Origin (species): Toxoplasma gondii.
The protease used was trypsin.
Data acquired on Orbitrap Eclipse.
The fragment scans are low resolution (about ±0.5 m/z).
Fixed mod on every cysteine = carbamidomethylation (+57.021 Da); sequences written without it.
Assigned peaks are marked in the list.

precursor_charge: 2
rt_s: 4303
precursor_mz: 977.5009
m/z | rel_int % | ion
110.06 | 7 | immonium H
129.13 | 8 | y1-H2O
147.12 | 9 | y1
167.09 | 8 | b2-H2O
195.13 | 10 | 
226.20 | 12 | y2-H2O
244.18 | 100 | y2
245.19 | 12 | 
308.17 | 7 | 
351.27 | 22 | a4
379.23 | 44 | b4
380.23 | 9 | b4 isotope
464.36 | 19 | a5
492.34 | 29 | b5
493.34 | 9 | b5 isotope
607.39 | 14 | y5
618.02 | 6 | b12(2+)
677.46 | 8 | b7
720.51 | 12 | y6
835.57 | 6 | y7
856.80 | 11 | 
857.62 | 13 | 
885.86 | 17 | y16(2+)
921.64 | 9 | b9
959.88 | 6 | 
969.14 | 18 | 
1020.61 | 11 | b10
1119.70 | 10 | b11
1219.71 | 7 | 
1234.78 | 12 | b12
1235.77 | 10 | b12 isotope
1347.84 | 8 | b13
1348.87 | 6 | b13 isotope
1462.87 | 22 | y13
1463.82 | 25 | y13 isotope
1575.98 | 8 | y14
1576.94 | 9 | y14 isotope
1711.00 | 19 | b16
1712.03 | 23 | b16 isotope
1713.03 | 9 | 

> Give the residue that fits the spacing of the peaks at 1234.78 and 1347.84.
The difference is 113.06, which corresponds to leucine or isoleucine (L/I), residue mass 113.08.

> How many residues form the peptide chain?
18 amino acid residues.

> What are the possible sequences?
- AIGHIGQEDVVDITFDPK (0.99)